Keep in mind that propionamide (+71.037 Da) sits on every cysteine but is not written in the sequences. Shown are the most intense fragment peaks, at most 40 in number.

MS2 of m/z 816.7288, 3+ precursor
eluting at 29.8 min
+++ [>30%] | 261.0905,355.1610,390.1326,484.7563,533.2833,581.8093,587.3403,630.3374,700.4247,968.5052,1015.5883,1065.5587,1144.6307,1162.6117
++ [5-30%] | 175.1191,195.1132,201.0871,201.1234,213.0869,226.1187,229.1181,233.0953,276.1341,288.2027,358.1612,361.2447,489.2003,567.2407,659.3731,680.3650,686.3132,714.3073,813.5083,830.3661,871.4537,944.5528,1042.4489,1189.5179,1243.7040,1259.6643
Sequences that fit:
  EAFQPQEPDFPPPPPDLEQ(deam)LR (confidence 95%)
Elemental formula: C112H162N26O36; Theoretical neutral mass: 2447.1645 Da; Precursor error: +0.0 ppm; Share of listed intensity explained: 65%; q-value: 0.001; Source protein: Vinculin (VCL, P18206); Protein's organism: Homo sapiens; Order not shown by the fragments: E1-A2, F3-E7, P8-D9, P15-D16, L17-Q19
Marked peaks: y1 = 175.12, internal PP = 195.11, b2 = 201.09, internal DL-28 = 201.12, internal PD = 213.09, internal QP = 226.12, internal DL = 229.12, internal FQ = 276.13, y2 = 288.20, internal PQE = 355.16, internal DLE = 358.16, y8(2+) = 484.76, internal EPDF = 489.20, y9(2+) = 533.28, internal PQEPD = 567.24, y10(2+) = 581.81, y11(2+) = 630.34, y5 = 659.37, internal PQEPDF = 714.31, b7 = 830.37, y7 = 871.45, y8 = 968.51, b9 = 1042.45, y9 = 1065.56, y10 = 1162.61, b10 = 1189.52, y11 = 1259.66

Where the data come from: Sampled organism(s): Homo sapiens. Sample details: material: cerebral thrombus; clinical group: acute ischemic stroke with large vessel occlusion; treatment: mechanical thrombectomy; extract: gel portion 130-40 kDa, in-gel tryptic digest. Protein digestion was performed with trypsin. Spectra were acquired by HCD fragmentation; the instrument was Q Exactive.